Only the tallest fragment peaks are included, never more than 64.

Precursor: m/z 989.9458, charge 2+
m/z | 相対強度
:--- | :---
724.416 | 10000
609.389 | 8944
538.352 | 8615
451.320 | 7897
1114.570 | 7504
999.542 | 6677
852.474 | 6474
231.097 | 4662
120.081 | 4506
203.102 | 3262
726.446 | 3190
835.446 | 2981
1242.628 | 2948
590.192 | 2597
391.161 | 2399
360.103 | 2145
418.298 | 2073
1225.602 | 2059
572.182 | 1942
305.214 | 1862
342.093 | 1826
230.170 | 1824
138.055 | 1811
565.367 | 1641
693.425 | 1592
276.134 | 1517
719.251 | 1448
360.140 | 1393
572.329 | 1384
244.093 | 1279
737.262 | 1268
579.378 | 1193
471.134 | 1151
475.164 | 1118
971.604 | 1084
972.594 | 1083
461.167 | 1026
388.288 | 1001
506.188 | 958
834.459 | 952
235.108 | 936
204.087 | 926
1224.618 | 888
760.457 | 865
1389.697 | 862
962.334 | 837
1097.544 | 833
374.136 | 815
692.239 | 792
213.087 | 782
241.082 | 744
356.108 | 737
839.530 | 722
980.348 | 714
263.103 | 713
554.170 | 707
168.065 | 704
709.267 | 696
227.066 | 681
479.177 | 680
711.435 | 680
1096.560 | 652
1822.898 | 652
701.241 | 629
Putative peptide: TEEDDFQDFQDASK[+304.2071] (0.99)
PTMs: a TMTpro tag on K14; Molecular formula: C78[13C]7H124N18[15N]2O34; Mass error: +0.3 ppm; Explained intensity: 78%; From protein: Synergin gamma (Synrg, Q9JKC9); Position in protein: 551-564; Species: Rattus norvegicus; Precursor neutral mass: 1977.877 Da
Peak labels: 120.081 immonium F; 203.102 a2; 213.087 b2-H2O; 231.097 b2; 235.108 internal DF-CO; 244.093 internal QD; 263.103 internal DF; 276.134 internal FQ; 305.214 whole tag; 342.093 internal EDD-H2O; 360.103 internal EDD; 360.140 b3; 391.161 internal DFQ; 451.320 y1; 475.164 b4; 506.188 internal DDFQ; 538.352 y2; 572.182 b5-H2O; 590.192 b5; 609.389 y3; 709.267 a6; 719.251 b6-H2O; 724.416 y4; 737.262 b6; 834.459 y5-H2O; 835.446 y5-NH3; 852.474 y5; 962.334 b8-H2O; 980.348 b8; 999.542 y6; 1096.560 y7-H2O; 1097.544 y7-NH3; 1114.570 y7; 1224.618 y8-H2O; 1225.602 y8-NH3; 1242.628 y8; 1389.697 y9

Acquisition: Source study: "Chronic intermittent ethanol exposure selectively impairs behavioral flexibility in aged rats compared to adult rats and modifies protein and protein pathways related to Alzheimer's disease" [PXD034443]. Sampled organism(s): Rattus norvegicus. Sample conditions: material: hippocampus; time: young adult (8 weeks old at start); tmt mix: ethanol gavage and water gavage rats; fraction: 21. Proteins were digested with trypsin. Analysis was carried out on Q Exactive HF.